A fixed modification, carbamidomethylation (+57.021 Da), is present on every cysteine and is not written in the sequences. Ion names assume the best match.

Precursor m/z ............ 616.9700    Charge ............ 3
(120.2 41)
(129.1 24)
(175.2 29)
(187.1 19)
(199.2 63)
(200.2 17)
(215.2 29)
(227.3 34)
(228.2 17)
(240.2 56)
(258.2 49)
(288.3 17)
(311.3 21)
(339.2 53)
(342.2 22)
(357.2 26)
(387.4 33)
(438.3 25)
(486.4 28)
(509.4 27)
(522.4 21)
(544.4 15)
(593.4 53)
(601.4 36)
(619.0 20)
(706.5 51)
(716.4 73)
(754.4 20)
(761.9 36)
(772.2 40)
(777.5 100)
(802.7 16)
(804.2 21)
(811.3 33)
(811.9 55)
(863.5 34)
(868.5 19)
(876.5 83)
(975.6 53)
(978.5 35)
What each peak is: y1 +R (175.2), y2 +I (288.3), y3 +V (387.4), y4 +V (486.4), y5 +D (601.4), y6 +D (716.4), y7 +F (863.5), y8 +D (978.5), b2 +EK (258.2), b3 2+ +D (187.1), b5 +GN (544.4), b2-H2O (240.2), b7-H2O (754.4), immonium F (120.2)
Call: EKDGNIDVDFDDVVIR
Estimated probability: 0.99
Elemental formula: C79H125N21O30
Monoisotopic mass: 1847.8901 Da
Precursor error: -1.1 ppm
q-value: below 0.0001
Precursor neutral mass: 1847.888 Da

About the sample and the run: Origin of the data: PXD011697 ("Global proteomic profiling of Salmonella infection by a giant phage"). The sample: organism: Salmonella enterica serovar Typhimurium; material: cells; medium: M9CA medium with glucose. Protease used: trypsin. Acquisition instrument: Orbitrap Fusion Lumos. Fragment m/z values are accurate only to about 0.5.